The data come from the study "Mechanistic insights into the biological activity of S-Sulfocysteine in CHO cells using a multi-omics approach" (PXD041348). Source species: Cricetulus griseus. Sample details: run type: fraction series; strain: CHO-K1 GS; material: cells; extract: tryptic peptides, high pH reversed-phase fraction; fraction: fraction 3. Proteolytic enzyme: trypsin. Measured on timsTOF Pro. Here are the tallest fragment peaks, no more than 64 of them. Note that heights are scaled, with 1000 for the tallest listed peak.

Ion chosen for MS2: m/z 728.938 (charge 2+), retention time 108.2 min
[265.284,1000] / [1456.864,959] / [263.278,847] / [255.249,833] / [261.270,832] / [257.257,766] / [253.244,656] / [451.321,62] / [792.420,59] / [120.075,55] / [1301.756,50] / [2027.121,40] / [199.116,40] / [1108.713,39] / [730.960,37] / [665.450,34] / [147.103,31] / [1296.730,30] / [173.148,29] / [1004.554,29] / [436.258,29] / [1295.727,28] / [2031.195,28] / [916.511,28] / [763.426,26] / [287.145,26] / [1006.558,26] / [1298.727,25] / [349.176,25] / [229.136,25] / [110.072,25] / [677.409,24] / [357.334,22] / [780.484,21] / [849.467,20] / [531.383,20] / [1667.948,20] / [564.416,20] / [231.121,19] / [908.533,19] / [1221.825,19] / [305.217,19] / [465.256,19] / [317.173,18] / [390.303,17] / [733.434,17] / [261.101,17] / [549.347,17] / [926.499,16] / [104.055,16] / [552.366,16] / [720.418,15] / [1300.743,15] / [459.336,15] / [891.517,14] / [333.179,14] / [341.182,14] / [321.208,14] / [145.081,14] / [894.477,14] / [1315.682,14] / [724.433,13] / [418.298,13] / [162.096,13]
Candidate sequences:
1. [TMTpro]-MLQDLTK[TMTpro] (high, 90%)
Mods: a TMTpro tag on the N-terminus and a TMTpro tag on K7 | Molecular formula: C52[13C]14H115N11[15N]4O18S | Theoretical neutral mass: 1455.8616 Da | Matched intensity: 18% | Bond coverage: 6 of 6 | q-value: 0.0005 | From protein: Glutamine-dependent NAD(+) synthetase (Nadsyn1, G3HQ62) | Species: Cricetulus griseus | Stretches of unproven order: none
Fragment annotation:
451.321,y(1)
552.366,y(2)
665.450,y(3)
780.484,y(4)
908.533,y(5)
436.258,b(1)
549.347,b(2)
677.409,b(3)
792.420,b(4)
1006.558,b(6)
891.517,y(5)-NH3
720.418,precursor-NH3²⁺
1456.864,precursor
104.055,imm. M
305.217,tag ion